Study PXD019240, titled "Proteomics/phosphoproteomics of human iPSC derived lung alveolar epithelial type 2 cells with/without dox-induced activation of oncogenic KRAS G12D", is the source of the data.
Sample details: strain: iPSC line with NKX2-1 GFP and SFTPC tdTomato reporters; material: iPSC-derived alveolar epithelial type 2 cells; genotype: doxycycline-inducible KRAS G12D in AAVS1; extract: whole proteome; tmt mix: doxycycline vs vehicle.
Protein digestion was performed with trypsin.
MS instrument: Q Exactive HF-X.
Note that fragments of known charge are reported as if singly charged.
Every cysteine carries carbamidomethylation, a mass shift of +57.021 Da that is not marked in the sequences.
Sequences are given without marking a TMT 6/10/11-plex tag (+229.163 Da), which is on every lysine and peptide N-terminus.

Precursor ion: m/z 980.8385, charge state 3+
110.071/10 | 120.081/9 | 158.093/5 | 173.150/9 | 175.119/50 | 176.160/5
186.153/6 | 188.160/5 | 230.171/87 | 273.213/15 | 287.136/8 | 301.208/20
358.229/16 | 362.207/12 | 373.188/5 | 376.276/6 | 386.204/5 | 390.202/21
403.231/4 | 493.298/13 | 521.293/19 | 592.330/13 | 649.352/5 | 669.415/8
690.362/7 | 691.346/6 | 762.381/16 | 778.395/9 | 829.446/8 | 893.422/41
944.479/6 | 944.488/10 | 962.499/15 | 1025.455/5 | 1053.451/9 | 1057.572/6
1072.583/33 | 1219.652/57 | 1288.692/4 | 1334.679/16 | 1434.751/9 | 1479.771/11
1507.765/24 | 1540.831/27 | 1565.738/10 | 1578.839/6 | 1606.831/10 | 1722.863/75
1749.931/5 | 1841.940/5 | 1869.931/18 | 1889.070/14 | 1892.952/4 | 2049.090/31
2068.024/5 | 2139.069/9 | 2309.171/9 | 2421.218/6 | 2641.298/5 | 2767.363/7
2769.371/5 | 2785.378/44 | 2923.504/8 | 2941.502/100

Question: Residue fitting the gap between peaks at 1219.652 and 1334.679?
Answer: Taking the difference yields 115.027, in agreement with aspartate (D), residue mass 115.027.

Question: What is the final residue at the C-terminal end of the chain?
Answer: R, arginine.

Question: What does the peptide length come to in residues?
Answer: 23 residues long.

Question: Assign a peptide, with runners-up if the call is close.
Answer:
  AGYAGEDCPKVDFPTAIGMVVER [firm]

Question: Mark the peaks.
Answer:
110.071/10 [none] | 120.081/9 [imm F] | 158.093/5 [y1-NH3] | 173.150/9 [none] | 175.119/50 [y1] | 176.160/5 [none]
186.153/6 [none] | 188.160/5 [none] | 230.171/87 [tag ion] | 273.213/15 [a1] | 287.136/8 [y2-NH3] | 301.208/20 [b1]
358.229/16 [b2] | 362.207/12 [none] | 373.188/5 [AIGM internal] | 376.276/6 [none] | 386.204/5 [y3-NH3] | 390.202/21 [none]
403.231/4 [y3] | 493.298/13 [a3] | 521.293/19 [b3] | 592.330/13 [b4] | 649.352/5 [b5] | 669.415/8 [PKVD internal]
690.362/7 [y6] | 691.346/6 [none] | 762.381/16 [none] | 778.395/9 [b6] | 829.446/8 [none] | 893.422/41 [b7]
944.479/6 [none] | 944.488/10 [none] | 962.499/15 [none] | 1025.455/5 [a8] | 1053.451/9 [b8] | 1057.572/6 [none]
1072.583/33 [y10] | 1219.652/57 [y11] | 1288.692/4 [none] | 1334.679/16 [y12] | 1434.751/9 [none] | 1479.771/11 [a10]
1507.765/24 [b10] | 1540.831/27 [none] | 1565.738/10 [none] | 1578.839/6 [a11] | 1606.831/10 [b11] | 1722.863/75 [none]
1749.931/5 [none] | 1841.940/5 [none] | 1869.931/18 [none] | 1889.070/14 [none] | 1892.952/4 [none] | 2049.090/31 [none]
2068.024/5 [none] | 2139.069/9 [none] | 2309.171/9 [none] | 2421.218/6 [b19-H2O] | 2641.298/5 [none] | 2767.363/7 [none]
2769.371/5 [none] | 2785.378/44 [none] | 2923.504/8 [none] | 2941.502/100 [none]

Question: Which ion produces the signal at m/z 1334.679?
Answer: Peak m/z 1334.679 -> y12: the last 12 residues (DFPTAIGMVVER), charge 1+.

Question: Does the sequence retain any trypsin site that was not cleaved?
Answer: Missed after K10; count 1.

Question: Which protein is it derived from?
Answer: Actin-like protein 6A (ACTL6A, O96019), residues 25 to 47.

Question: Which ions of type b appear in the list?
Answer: b1, b2, b3, b4, b5, b6, b7, b8, b10 and b11.